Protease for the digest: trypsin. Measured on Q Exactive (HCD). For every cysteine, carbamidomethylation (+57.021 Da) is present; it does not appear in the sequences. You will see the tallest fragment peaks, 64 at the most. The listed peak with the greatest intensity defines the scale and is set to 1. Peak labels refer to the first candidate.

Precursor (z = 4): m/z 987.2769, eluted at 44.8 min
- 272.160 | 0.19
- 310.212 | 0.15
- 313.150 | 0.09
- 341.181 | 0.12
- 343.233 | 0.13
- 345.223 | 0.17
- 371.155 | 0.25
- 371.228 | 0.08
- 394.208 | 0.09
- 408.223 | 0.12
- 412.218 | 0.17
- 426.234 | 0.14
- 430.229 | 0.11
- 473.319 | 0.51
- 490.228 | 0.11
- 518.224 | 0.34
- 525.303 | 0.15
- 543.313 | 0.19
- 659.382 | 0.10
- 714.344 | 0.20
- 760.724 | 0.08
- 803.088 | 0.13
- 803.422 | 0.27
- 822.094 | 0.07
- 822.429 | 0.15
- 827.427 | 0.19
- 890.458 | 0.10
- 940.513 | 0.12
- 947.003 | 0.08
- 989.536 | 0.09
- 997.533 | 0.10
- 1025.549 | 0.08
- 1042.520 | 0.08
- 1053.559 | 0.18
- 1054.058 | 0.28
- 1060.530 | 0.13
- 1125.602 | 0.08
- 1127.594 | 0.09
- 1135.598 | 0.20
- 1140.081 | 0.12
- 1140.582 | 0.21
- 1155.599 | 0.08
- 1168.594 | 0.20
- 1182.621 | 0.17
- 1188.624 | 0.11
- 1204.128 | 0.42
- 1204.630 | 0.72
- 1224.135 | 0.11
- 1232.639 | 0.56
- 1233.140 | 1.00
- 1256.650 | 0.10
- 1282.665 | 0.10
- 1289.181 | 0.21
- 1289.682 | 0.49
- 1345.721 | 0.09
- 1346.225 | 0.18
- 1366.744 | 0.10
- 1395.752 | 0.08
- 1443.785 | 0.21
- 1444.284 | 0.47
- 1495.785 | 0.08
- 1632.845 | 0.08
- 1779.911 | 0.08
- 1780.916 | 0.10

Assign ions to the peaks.
272.160 is b3 | 310.212 is int(PVI) | 313.150 is int(APSG) | 343.233 is a4 | 371.155 is int(PSGE) | 371.228 is b4 | 473.319 is y4 | 518.224 is int(PSGEF) | 525.303 is b6-H2O | 543.313 is b6 | 659.382 is y6 | 803.088 is y23^3 | 803.422 is y23^3+i | 822.094 is y24^3 | 822.429 is y24^3+i | 890.458 is y16^2 | 947.003 is y17^2 | 1042.520 is b11-H2O | 1053.559 is y20^2 | 1054.058 is y20^2+i | 1060.530 is b11 | 1125.602 is y10 | 1155.599 is y22^2 | 1182.621 is y11 | 1204.128 is y23^2 | 1204.630 is y23^2+i | 1224.135 is y24-NH3^2 | 1232.639 is y24^2 | 1233.140 is y24^2+i | 1256.650 is b13 | 1289.181 is y25^2 | 1289.682 is y25^2+i | 1345.721 is y26^2 | 1346.225 is y26^2+i | 1366.744 is y13 | 1443.785 is y28^2 | 1444.284 is y28^2+i | 1495.785 is y14 | 1632.845 is y15 | 1779.911 is y16 | 1780.916 is y16+i

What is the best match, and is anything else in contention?
LSAVTAPSGEFPVILGPGFGGVIFHEAIGHSLEADGIRK, almost certain

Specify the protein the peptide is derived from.
TldD protein (tldD, B5Y9Y2, Coprothermobacter proteolyticus), residues 219 to 257.

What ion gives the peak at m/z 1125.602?
m/z 1125.602: y10, the last 10 residues (HSLEADGIRK), charge 1+.

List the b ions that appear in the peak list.
b3, b4, b6, b11 and b13.

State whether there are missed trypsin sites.
Yes: after R38 (1 in all).